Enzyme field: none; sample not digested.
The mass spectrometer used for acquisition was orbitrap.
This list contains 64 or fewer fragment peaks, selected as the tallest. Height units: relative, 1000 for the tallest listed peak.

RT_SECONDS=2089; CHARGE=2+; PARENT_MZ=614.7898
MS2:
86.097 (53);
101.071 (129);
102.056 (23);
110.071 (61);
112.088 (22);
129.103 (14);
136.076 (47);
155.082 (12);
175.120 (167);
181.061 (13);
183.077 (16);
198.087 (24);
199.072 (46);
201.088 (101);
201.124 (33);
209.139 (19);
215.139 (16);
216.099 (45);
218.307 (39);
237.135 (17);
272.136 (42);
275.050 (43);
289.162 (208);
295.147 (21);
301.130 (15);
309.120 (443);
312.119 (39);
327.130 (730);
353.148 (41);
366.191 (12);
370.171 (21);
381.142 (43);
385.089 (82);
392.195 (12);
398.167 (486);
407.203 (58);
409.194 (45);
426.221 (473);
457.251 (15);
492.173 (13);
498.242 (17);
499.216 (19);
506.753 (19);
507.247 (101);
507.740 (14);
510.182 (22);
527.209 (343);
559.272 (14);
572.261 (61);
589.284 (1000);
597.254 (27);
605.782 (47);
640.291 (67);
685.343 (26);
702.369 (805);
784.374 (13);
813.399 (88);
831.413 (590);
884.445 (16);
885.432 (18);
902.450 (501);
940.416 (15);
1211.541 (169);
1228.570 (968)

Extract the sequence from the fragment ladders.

The precursor at m/z 614.7898 with charge 2+ has a neutral mass of 1227.565 Da.

y ions, from the C-terminus, starting at water plus a proton (19.018):
y1 175.120: +156.102 = R
y2 289.162: +114.042 = N
y3 426.221: +137.059 = H
y4 589.284: +163.063 = Y
y5 702.369: +113.085 = L/I
y6 831.413: +129.044 = E
y7 902.450: +71.037 = A
MH+ exceeds the last y ion by 326.12, corresponding to tentatively Y + Y

With a proton (1.007) as the starting point, the b ladder from the N-terminus reads:
b(n) 199.072: +198.065 = an unassigned stretch
b(n) 327.130: +128.058 = Q
b(n) 398.167: +71.037 = A
b(n) 527.209: +129.042 = E
b(n) 640.291: +113.082 = L/I
b(n) 940.416: +300.125 = perhaps H + Y, or N + W (order unknown)
Subtracting water and the last b ion from MH+: 270.15 = perhaps N + R (order unknown)

What the steps support is [198.065]QAELYHNR; they leave the rest open. Read L as L or I.

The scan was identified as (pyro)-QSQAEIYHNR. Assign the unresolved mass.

The gap of 198.065 is (pyro)-QS, calculated 198.064.
Peptide mass: 1227.563 Da (calculated).

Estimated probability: 99%
Matched peaks: 86.097 [L/I immonium], 101.071 [Q immonium], 102.056 [E immonium], 110.071 [H immonium], 112.088 [R-NH3 immonium], 136.076 [Y immonium], 175.120 [y1], 181.061 [b2-H2O], 183.077 [internal AE-H2O], 198.087 [internal SQ-H2O], 199.072 [b2], 201.088 [internal AE], 216.099 [internal SQ], 272.136 [y2-NH3], 289.162 [y2], 301.130 [internal YH], 309.120 [b3-H2O], 327.130 [b3], 370.171 [a4], 381.142 [b4-NH3], 398.167 [b4], 407.203 [y6-H2O++], 409.194 [y3-NH3], 426.221 [y3], 499.216 [a5], 506.753 [y8-H2O++], 507.247 [y8-NH3++], 510.182 [b5-NH3], 527.209 [b5], 559.272 [y9++], 572.261 [y4-NH3], 589.284 [y4], 605.782 [precursor-H2O++], 640.291 [b6], 685.343 [y5-NH3], 702.369 [y5], 813.399 [y6-H2O], 831.413 [y6], 884.445 [y7-H2O], 902.450 [y7], 940.416 [b8], 1228.570 [precursor]